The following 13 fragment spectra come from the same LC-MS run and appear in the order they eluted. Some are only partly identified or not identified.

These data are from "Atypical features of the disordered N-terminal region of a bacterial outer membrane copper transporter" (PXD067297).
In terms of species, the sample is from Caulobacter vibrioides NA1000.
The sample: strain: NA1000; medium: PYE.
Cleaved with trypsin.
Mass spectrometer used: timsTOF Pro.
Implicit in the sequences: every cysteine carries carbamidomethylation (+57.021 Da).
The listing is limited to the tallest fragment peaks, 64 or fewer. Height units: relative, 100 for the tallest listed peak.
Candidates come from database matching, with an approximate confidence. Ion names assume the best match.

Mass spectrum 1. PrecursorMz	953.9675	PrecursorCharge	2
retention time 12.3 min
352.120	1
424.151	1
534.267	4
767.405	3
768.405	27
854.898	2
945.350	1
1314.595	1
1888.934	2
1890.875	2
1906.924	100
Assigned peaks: 1314.595 [y12], 854.898 [y16++], 1906.924 [parent]
Peptide matches:
1) VVVTGHTDTSGSDAYNRK | 60%
2) something else | 40%

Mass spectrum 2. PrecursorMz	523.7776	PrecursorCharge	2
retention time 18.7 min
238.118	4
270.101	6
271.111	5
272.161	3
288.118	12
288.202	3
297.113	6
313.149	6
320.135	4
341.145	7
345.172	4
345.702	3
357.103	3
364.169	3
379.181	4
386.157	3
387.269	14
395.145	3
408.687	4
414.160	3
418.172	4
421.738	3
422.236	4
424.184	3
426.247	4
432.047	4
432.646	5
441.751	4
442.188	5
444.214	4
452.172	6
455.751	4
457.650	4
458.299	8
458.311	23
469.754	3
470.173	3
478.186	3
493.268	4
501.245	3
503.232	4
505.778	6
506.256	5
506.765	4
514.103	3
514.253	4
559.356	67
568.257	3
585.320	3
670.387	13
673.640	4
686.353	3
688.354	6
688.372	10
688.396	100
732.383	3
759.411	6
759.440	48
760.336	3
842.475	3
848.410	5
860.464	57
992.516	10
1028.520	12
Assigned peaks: 288.202 [y2 +IR], 387.269 [y3 +V], 458.311 [y4 +A], 559.356 [y5 +T], 688.396 [y6 +E], 759.440 [y7 +A], 288.118 [b3 +GET], 670.387 [y6-H2O], 842.475 [y8-H2O], 421.738 [y8-H2O++], 422.236 [y8-NH3++], 341.145 [b4-H2O], 272.161 [internal TAV]
Peptide matches:
1) GETAETAVIR | 99%
Molecular formula: C43H75N13O17; Calculated monoisotopic mass: 1045.5404 Da; Precursor mass error: +0.2 ppm; Matched intensity: 52%

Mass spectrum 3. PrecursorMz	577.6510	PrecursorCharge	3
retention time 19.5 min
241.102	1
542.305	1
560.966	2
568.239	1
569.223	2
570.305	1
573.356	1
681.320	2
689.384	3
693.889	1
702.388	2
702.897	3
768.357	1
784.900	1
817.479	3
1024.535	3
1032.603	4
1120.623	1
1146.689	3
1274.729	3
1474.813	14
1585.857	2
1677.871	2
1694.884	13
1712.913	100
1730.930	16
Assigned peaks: 689.384 [y7], 817.479 [y8 +K], 1032.603 [y10 +SK], 573.356 [y11++ +I], 1274.729 [y12 +E], 702.388 [y13++ +E], 1474.813 [y14 +A], 693.889 [y13-NH3++], 1585.857 [y15-NH3], 568.239 [b5-H2O], 569.223 [b5-NH3], 681.320 [b6-H2O], 768.357 [b7-H2O], 1024.535 [b9-H2O], 1730.930 [parent]
Peptide matches:
1) QQAEEISKKLTEAGAK | 90%
Molecular formula: C73H127N21O27; Calculated monoisotopic mass: 1729.9210 Da; Precursor mass error: +5.9 ppm; Matched intensity: 31%

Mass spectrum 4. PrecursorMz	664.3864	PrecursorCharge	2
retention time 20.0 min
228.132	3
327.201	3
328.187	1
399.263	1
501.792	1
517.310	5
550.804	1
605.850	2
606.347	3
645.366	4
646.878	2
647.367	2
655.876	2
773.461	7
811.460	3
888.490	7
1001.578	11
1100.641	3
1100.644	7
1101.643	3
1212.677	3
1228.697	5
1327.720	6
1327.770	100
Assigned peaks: 517.310 [y5], 645.366 [y6 +Q], 773.461 [y7 +K], 888.490 [y8 +D], 1001.578 [y9 +L], 1100.641 [y10 +V], 1228.697 [y11 +Q], 228.132 [b2 +VQ], 327.201 [b3 +V], 811.460 [b7], 605.850 [y11-H2O++], 606.347 [y11-NH3++], 655.876 [parent-NH3++], 1327.770 [parent], 328.187 [internal VLD], 1101.643 [y10 iso1]
Peptide matches:
1) VQVLDKQGATIR | 99%
Molecular formula: C57H102N18O18; Calculated monoisotopic mass: 1326.7619 Da; Precursor mass error: -2.8 ppm; Matched intensity: 88%

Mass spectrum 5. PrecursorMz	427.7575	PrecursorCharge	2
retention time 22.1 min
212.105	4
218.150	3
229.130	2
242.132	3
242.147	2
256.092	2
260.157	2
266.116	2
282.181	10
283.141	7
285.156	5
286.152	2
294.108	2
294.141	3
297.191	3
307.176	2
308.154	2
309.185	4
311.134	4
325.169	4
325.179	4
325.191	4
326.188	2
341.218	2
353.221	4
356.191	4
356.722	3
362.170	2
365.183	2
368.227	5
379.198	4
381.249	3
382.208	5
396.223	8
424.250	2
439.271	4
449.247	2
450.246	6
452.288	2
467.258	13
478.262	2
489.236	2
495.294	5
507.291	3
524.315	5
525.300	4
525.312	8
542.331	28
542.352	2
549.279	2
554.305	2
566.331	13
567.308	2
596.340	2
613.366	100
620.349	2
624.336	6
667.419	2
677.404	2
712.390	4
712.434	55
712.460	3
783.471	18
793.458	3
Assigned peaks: 218.150 [y2 +AK], 542.331 [y5 +NPL], 613.366 [y6 +A], 712.434 [y7 +V], 356.722 [y7++], 783.471 [y8 +A], 242.147 [b3 +AAV], 525.300 [y5-NH3], 596.340 [y6-NH3], 620.349 [b7-NH3], 212.105 [internal NP], 282.181 [internal PLA], 283.141 [internal ANP], 285.156 [internal VAN], 356.191 [internal AVAN], 382.208 [internal VANP], 396.223 [internal ANPL]
Peptide matches:
1) AAVANPLAK | 99%
Molecular formula: C38H67N11O11; Calculated monoisotopic mass: 853.5022 Da; Precursor mass error: -2.0 ppm; Matched intensity: 62%

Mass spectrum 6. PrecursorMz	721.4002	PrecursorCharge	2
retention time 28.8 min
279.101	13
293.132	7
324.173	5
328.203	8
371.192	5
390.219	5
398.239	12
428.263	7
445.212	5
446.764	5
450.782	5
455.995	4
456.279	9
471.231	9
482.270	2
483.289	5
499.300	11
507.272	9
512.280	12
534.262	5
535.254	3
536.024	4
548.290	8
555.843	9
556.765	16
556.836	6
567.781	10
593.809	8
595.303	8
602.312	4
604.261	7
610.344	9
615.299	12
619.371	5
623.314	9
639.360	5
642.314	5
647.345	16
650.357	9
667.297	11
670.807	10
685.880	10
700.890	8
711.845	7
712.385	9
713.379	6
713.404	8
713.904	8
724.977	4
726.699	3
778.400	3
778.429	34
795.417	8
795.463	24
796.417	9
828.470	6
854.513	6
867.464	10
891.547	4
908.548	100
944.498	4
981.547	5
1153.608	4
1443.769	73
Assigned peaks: 499.300 [y4], 795.463 [y7 +PAQ], 398.239 [y7++], 908.548 [y8 +L], 512.280 [y9++ +D], 593.809 [y10++ +Y], 650.357 [y11++ +L], 685.880 [y12++ +A], 534.262 [b5], 647.345 [b6 +L], 610.344 [y5-NH3], 778.429 [y7-NH3], 1153.608 [b11-NH3], 712.385 [parent-H2O++]
Peptide matches:
1) AALYDLPAQARPR | 99%
Molecular formula: C64H104N20O18; Calculated monoisotopic mass: 1440.7837 Da; Precursor mass error: +1.5 ppm; Matched intensity: 39%

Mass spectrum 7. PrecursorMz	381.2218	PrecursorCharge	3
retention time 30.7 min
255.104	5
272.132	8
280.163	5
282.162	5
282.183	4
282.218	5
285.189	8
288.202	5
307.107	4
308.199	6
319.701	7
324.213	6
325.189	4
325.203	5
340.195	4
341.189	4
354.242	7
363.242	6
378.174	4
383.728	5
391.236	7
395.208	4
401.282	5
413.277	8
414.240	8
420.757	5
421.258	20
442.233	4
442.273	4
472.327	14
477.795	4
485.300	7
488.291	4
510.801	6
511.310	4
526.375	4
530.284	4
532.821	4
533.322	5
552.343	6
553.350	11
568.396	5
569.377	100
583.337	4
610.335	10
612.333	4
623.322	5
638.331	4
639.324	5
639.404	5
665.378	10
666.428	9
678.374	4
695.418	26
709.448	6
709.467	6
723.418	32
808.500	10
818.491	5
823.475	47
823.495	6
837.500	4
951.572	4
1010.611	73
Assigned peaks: 288.202 [y2 +LR], 401.282 [y3 +L], 472.327 [y4 +A], 569.377 [y5 +P], 285.189 [y5++], 363.242 [y6++ +R], 420.757 [y7++ +D], 1010.611 [y9 +GL], 552.343 [y5-NH3], 823.475 [y7-NH3], 282.183 [internal PAL]
Peptide matches:
1) MGLDRPALLR | 99%
Molecular formula: C49H88N16O13S; Calculated monoisotopic mass: 1140.6437 Da; Precursor mass error: -0.2 ppm; Matched intensity: 43%

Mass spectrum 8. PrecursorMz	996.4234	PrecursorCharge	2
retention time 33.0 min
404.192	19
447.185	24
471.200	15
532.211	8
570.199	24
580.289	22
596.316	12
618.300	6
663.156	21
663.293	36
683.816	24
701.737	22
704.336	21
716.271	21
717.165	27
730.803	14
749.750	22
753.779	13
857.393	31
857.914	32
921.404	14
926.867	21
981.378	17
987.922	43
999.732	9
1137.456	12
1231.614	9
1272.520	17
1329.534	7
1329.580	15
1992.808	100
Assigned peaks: 580.289 [y5], 857.393 [y7 +YN], 1272.520 [y11], 1329.534 [y12 +G], 663.293 [b6], 987.922 [parent-NH3++]
Peptide matches:
1) TGLDFEGADNDYNNYGAR | 60%
2) something else | 40%

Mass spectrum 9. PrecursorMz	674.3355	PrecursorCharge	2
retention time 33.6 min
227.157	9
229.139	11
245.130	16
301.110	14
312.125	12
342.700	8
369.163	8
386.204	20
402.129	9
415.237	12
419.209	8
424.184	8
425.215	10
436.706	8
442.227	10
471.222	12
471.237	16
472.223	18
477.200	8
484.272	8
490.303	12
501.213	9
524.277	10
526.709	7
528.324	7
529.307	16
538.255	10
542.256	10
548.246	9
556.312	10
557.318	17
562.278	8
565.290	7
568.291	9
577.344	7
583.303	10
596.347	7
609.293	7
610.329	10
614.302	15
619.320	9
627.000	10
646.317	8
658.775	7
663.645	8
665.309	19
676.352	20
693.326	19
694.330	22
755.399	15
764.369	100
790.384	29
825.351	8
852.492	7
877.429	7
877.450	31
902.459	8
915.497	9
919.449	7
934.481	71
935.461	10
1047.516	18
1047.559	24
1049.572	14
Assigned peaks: 693.326 [y5], 764.369 [y6 +A], 877.450 [y7 +L], 934.481 [y8 +G], 1047.559 [y9 +L], 524.277 [y9++], 301.110 [b4], 471.222 [b6 +LG], 548.246 [y4-NH3]
Peptide matches:
1) GGGELGLAQFNER | 90%
Molecular formula: C57H90N18O20; Calculated monoisotopic mass: 1346.6579 Da; Precursor mass error: -1.1 ppm; Matched intensity: 32%

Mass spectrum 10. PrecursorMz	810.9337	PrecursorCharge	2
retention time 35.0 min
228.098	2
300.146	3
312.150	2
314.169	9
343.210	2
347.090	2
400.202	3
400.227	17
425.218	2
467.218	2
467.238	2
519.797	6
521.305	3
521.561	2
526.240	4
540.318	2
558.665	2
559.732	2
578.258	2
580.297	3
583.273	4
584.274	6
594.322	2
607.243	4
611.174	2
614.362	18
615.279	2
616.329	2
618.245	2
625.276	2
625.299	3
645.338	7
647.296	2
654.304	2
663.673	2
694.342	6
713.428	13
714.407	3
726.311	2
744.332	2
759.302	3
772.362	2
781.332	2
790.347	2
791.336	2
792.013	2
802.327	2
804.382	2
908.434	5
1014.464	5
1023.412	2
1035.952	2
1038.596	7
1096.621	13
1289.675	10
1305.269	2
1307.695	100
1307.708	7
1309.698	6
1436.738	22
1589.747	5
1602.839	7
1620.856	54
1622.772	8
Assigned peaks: 343.210 [y3 +PAR], 400.227 [y4 +G], 614.362 [y6 +TI], 713.428 [y7 +V], 1038.596 [y10 +PEV], 519.797 [y10++], 1307.695 [y13 +PDG], 1436.738 [y14 +E], 314.169 [b3 +LAE], 583.273 [b6 +PDG], 908.434 [b9 +PEV], 1289.675 [y13-H2O], 645.338 [y13-H2O++], 1620.856 [parent]
Peptide matches:
1) LAEPDGPEVVTIGPAR | 90%
Molecular formula: C71H117N19O24; Calculated monoisotopic mass: 1619.8519 Da; Precursor mass error: +0.6 ppm; Matched intensity: 64%

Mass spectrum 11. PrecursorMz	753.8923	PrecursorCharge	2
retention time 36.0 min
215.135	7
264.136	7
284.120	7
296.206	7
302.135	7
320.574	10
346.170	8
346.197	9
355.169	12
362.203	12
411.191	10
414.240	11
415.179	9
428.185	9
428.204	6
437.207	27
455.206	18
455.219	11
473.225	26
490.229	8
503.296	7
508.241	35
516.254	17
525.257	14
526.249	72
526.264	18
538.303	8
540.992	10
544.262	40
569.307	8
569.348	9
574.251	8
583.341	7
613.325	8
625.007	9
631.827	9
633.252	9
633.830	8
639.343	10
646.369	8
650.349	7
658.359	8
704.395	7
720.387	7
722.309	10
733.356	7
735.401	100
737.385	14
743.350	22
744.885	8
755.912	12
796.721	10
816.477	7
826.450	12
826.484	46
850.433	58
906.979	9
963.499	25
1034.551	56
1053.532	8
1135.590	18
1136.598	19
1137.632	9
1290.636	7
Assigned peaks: 362.203 [y3 +QSK], 525.257 [y4 +Y], 735.401 [y6 +PI], 850.433 [y7 +D], 963.499 [y8 +L], 1034.551 [y9 +A], 1135.590 [y10 +T], 473.225 [b4], 544.262 [b5 +A], 508.241 [y4-NH3], 455.219 [b4-H2O], 526.249 [b5-H2O], 639.343 [b6-H2O], 744.885 [parent-H2O++], 302.135 [internal ETA], 1136.598 [y10 iso1]
Peptide matches:
1) EIETALDPIYQSK | 99%
Molecular formula: C67H107N15O24; Calculated monoisotopic mass: 1505.7613 Da; Precursor mass error: +5.8 ppm; Matched intensity: 50%

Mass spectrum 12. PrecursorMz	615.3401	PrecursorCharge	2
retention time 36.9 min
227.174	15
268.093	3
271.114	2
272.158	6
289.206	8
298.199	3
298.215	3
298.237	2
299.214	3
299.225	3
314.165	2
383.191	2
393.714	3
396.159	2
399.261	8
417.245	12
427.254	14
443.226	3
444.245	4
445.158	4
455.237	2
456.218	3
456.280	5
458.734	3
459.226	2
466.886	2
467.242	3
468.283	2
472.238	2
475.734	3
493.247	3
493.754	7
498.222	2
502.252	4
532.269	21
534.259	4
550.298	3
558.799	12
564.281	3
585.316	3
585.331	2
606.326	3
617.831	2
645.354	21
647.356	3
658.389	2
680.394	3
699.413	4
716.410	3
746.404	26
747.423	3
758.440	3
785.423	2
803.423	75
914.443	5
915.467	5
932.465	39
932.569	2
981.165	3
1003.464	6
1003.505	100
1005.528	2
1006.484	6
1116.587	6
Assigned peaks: 417.245 [y3 +ELR], 532.269 [y4 +D], 645.354 [y5 +L], 746.404 [y6 +T], 803.423 [y7 +G], 932.465 [y8 +E], 1003.505 [y9 +A], 502.252 [y9++], 1116.587 [y10 +L], 558.799 [y10++], 227.174 [b2 +LL], 298.215 [b3 +A], 427.254 [b4 +E], 585.331 [b6 +GT], 785.423 [y7-H2O], 914.443 [y8-H2O], 493.247 [y9-H2O++], 680.394 [b7-H2O], 399.261 [a4], 606.326 [parent-H2O++], 272.158 [internal GTL]
Peptide matches:
1) LLAEGTLDELR | 99%
Molecular formula: C53H92N14O19; Calculated monoisotopic mass: 1228.6663 Da; Precursor mass error: -0.5 ppm; Matched intensity: 73%

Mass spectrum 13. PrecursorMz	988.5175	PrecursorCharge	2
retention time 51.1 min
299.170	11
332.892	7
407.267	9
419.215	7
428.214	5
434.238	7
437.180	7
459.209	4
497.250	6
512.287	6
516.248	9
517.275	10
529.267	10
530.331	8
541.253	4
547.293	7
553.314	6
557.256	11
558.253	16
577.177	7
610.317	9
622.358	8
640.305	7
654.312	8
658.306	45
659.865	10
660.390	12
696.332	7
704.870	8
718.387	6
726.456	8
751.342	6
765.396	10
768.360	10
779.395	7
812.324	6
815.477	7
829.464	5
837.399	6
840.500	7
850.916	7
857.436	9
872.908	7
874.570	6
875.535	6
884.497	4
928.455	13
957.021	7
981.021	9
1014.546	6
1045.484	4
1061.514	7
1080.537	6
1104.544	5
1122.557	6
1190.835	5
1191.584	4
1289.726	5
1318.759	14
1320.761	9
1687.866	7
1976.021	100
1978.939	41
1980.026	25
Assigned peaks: 840.500 [y8], 1318.759 [y13], 659.865 [y13++], 428.214 [b4], 557.256 [b5 +E], 658.306 [b6 +T], 640.305 [b6-H2O], 1061.514 [b10-H2O], 529.267 [a5]
Peptide matches:
1) DLAQETPPNLGDGLPGLLR | 60%
2) something else | 40%